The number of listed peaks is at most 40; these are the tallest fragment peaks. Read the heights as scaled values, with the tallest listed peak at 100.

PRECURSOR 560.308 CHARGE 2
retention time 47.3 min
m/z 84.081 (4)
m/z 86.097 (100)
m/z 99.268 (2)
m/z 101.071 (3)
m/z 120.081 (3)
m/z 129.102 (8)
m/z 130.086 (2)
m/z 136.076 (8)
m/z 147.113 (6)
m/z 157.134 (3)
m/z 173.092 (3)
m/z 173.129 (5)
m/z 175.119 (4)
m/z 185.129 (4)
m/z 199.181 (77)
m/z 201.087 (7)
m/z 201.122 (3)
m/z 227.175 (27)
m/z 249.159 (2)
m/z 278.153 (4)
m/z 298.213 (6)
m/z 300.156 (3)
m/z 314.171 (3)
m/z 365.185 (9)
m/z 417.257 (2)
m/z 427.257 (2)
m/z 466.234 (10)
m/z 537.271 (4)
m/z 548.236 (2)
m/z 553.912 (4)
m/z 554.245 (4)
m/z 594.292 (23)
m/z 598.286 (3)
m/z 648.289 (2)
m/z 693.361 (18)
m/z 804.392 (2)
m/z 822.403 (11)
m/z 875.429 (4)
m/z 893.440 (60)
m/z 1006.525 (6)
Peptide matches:
1. IIAEVGATSMK (0.99)
Modifications: none
Elemental formula: C48H86N12O16S
Theoretical neutral mass: 1118.6005 Da
Share of listed intensity explained: 89%
Cleavages seen: 10 of 10
From protein: YqeY family protein (PBR_2748, D8DZ35)
Species: Segatella baroniae
Neutral mass: 1118.601 Da
Order taken from the database: none
Marked peaks:
147.113	y1
278.153	y2
365.185	y3
466.234	y4
537.271	y5
594.292	y6
693.361	y7
822.403	y8
893.440	y9
1006.525	y10
227.175	b2
298.213	b3
427.257	b4
129.102	y1-H2O
130.086	y1-NH3
804.392	y8-H2O
875.429	y9-H2O
199.181	a2
157.134	internal-IA-CO
173.092	internal-AT
185.129	internal-IA
201.087	internal-AE
300.156	internal-AEV
314.171	internal-IAE
84.081	imm(K-NH3)
86.097	imm(L/I)

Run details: The analysed material came from Segatella baroniae B14. Enzyme used for proteolysis: trypsin. Precursors were fragmented using HCD; instrument: Q Exactive HF.